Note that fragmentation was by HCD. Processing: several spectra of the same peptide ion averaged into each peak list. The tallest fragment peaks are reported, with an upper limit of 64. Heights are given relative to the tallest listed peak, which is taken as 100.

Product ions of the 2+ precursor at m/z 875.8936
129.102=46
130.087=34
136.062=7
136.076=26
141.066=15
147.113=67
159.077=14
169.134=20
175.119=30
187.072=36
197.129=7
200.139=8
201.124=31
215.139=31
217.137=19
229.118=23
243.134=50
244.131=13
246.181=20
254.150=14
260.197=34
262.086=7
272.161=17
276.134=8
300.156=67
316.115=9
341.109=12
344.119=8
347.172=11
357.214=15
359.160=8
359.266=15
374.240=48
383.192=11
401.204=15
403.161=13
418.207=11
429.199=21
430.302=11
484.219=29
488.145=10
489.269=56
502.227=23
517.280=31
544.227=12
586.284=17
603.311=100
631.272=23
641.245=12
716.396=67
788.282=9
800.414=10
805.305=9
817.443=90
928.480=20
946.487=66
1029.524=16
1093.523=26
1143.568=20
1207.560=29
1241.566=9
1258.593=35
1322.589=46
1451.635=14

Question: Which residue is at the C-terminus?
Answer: Lysine, symbol K.

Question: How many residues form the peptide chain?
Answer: 15 residues in total.

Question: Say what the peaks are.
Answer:
  603.31 y5
  817.44 y7
  300.16 b3
  716.40 y6
  147.11 y1
  946.49 y8
  489.27 y4
  243.13 internal-LE
  374.24 y3
  1322.59 y11
  129.10 y1-H2O
  187.07 b2
  1258.59 y11-CH4SO
  260.20 y2
  130.09 y1-NH3
  215.14 internal-TL
  201.12 internal-DL-CO
  1207.56 y10
  1093.52 y9
  229.12 internal-DL
  429.20 b4
  1143.57 y10-CH4SO
  928.48 y8-H2O
  272.16 a3
  586.28 y5-NH3
  1029.52 y9-CH4SO
  401.20 a4
  357.21 y3-NH3
  1451.64 y12
  159.08 a2
  544.23 b5
  641.25 b6-NH3
  800.41 y7-NH3
  788.28 b7-NH3
  805.31 b7
  344.12 internal-NDN
  262.09 internal-NM[+15.9949]
  197.13 internal-TL-H2O

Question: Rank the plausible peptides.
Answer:
#1 ADLEDNM[+15.9949]ETLNDNLK [almost certain]

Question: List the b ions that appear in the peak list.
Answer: b2, b3, b4, b5 and b7.

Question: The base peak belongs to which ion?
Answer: m/z 603.311 is identified as y5, representing the last 5 residues (NDNLK), charge 1+.

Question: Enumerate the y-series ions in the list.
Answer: y1, y2, y3, y4, y5, y6, y7, y8, y9, y10, y11 and y12.